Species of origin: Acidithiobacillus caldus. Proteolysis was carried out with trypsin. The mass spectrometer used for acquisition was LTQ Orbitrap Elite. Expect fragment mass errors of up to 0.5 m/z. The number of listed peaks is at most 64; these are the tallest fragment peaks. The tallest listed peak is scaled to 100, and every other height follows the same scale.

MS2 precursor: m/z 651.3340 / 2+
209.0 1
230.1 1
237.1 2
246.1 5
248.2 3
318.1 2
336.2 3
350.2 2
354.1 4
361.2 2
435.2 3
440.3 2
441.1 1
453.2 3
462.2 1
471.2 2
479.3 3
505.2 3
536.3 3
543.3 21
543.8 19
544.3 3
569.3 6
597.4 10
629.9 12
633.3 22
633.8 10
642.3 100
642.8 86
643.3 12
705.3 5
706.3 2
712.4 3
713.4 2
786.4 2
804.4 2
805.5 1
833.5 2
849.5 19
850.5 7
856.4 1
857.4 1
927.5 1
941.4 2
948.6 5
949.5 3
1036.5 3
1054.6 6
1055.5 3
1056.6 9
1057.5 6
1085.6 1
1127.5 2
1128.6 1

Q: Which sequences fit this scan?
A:
1. ESHVHDVHITK	very strong

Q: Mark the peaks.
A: 642.3 prec-H2O++ | 543.3 y9++ | 849.5 y7 | 597.4 y5 | 850.5 y7 13C | 1054.6 b9 | 705.3 b6 | 948.6 y8 | 354.1 b3 | 336.2 b3-H2O | 712.4 y6 | 435.2 b4-H2O | 1055.5 b9 13C | 453.2 b4 | 1036.5 b9-H2O | 949.5 y8 13C | 248.2 y2 | 361.2 y3 | 941.4 b8 | 804.4 b7 | 786.4 b7-H2O | 706.3 b6 13C | 713.4 y6 13C | 805.5 b7 13C

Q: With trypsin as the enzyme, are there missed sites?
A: Missed sites: 0.

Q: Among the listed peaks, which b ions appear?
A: b3, b4, b6, b7, b8 and b9.

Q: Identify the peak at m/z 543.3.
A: Assignment for m/z 543.3: y9++, i.e. the last 9 residues (HVHDVHITK), charge 2+.